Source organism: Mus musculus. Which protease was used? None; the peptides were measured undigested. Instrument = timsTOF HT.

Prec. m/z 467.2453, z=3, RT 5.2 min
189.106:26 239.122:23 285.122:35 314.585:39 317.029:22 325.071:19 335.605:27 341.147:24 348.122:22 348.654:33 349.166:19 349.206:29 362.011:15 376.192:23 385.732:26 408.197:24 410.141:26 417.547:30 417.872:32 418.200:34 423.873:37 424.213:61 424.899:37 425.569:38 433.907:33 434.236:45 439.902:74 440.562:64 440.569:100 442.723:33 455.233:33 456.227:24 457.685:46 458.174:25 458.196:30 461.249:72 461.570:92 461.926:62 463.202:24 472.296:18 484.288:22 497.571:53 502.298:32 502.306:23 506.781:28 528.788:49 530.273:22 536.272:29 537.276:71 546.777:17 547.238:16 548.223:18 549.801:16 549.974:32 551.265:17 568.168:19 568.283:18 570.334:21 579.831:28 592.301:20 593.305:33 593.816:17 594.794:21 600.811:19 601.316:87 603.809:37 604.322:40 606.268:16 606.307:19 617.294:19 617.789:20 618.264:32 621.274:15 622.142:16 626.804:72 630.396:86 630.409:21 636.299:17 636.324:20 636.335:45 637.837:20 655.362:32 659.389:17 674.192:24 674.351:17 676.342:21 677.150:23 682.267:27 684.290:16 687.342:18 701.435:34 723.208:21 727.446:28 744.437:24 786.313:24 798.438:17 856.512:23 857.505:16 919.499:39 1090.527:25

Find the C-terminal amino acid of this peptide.
Leucine or isoleucine, i.e. L/I.

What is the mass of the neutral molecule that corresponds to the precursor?
Result 1398.714 Da; calc: (m/z − 1.00728) × 3.

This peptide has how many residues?
Residue count: 14.

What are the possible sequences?
- QAGSHM(+15.99)AAKGKANL - 99%

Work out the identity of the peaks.
341.147 (b_7-H2O^2), 461.570 (precursor-NH3^3), 463.202 (b_5-H2O), 502.298 (y_5), 528.788 (y_10^2), 592.301 (y_12-NH3^2), 600.811 (y_12^2), 630.396 (y_6), 636.335 (y_13^2), 682.267 (b_7-NH3), 701.435 (y_7), 919.499 (y_9)

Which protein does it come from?
Catalase (Cat, P24270), residues 514 to 527.

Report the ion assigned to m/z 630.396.
Ion y_6 is the peak at m/z 630.396: the last 6 residues (KGKANL), charge 1+.